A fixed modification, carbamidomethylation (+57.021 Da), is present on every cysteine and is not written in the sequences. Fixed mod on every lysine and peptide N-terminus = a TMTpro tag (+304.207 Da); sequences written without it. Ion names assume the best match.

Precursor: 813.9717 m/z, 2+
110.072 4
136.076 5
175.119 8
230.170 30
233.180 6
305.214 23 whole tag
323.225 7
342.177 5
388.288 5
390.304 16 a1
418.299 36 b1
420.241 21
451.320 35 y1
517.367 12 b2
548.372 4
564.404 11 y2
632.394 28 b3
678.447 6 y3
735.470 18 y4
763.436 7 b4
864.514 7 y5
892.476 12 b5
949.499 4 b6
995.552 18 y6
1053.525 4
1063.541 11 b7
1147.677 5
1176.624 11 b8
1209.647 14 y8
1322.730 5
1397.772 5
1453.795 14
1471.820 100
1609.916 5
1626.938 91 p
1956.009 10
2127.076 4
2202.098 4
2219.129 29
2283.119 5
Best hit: IVDMEGNLK
Est. probability: 99%
Calculated mass: 1625.9308 Da
Error: -1.2 ppm
Matched intensity: 56%
Backbone bonds with an ion: 8 of 8
Protein: Leucine-rich repeat-containing protein 47 (LRRC47, A0A9F2WK42)
Protein positions: 344-352
Precursor neutral mass: 1625.929 Da

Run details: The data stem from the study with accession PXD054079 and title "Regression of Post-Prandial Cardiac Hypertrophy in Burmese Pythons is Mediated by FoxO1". Sample organism: Python bivittatus. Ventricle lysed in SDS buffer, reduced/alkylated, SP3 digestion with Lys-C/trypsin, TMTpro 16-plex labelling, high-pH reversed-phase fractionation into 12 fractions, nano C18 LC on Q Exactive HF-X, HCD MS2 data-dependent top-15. Conditions of this sample: material: heart ventricle tissue; mixed: pooled feeding timepoints (TMT multiplex). For digestion, trypsin was used. Run on Q Exactive HF-X. Note that fragments of known charge are reported as if singly charged.